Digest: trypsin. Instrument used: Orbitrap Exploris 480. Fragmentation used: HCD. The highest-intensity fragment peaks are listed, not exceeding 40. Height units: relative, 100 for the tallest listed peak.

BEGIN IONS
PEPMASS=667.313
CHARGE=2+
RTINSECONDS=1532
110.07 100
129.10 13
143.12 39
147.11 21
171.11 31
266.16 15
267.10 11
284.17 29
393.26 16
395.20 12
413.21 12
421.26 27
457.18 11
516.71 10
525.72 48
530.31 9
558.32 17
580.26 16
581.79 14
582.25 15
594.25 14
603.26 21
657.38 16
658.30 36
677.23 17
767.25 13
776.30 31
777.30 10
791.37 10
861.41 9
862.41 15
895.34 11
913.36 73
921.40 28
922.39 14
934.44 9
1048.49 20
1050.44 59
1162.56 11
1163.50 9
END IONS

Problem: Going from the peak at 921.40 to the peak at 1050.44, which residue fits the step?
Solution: The separation is 129.04, consistent with glutamate (E) at residue mass 129.04.

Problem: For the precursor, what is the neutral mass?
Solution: 1332.611 Da, i.e. (m/z − 1.00728) × 2.

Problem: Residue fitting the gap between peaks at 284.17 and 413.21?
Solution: Peak-to-peak difference 129.04; matches glutamate (E), residue mass 129.04.

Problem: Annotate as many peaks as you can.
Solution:
imm. H 110.07
y7 913.36
b9 1050.44
y8++ 525.72
a2 143.12
prec-H2O++ 658.30
y6 776.30
b2 171.11
y2 284.17
b8 921.40
b4 421.26
y1 147.11
y5 677.23
b5 558.32
a4 393.26
b6 657.38
y9++ 582.25
y2-H2O 266.16
b10++ 594.25
y1-H2O 129.10
y3-H2O 395.20
y3 413.21
y7-H2O 895.34
y7++ 457.18
y8-H2O++ 516.71
a5 530.31
y9 1163.50

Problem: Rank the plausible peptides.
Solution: GIIHHVC(mmts)DEHK
P(correct): 99%
Runners-up: none in contention

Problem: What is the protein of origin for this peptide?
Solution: DEP domain containing MTOR-interacting protein (Deptor, F1M8Y4), residues 96 to 106.

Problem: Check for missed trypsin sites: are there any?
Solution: None.

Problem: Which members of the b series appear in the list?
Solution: b2, b4, b5, b6, b8, b9 and b10.

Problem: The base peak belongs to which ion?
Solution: The ion at m/z 110.07 is imm. H, corresponding to the immonium ion of histidine.